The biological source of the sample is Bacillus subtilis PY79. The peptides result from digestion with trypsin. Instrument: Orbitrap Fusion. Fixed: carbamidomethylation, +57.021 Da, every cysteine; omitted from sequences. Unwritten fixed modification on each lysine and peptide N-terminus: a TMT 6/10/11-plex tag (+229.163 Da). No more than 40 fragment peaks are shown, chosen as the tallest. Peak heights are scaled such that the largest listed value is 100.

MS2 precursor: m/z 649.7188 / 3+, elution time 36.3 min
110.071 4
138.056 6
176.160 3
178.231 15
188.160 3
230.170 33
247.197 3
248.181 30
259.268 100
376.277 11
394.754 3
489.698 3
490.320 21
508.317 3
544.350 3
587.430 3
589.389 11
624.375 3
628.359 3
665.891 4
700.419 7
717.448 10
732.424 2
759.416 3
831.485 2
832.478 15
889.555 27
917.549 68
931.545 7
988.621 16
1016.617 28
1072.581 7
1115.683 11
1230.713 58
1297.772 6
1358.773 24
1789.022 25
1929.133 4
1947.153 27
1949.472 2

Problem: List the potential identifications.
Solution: KGSGEVVDQVNK 99%

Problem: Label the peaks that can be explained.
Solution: 230.170: whole tag, 376.277: y1, 394.754: b4++, 490.320: y2, 587.430: b1, 589.389: y3, 700.419: y4-NH3, 717.448: y4, 832.478: y5, 889.555: a5, 917.549: b5, 931.545: y6, 988.621: a6, 1016.617: b6, 1115.683: b7, 1230.713: b8, 1358.773: b9, 1947.153: precursor

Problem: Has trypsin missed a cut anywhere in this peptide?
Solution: Count: 1. Location: after K1.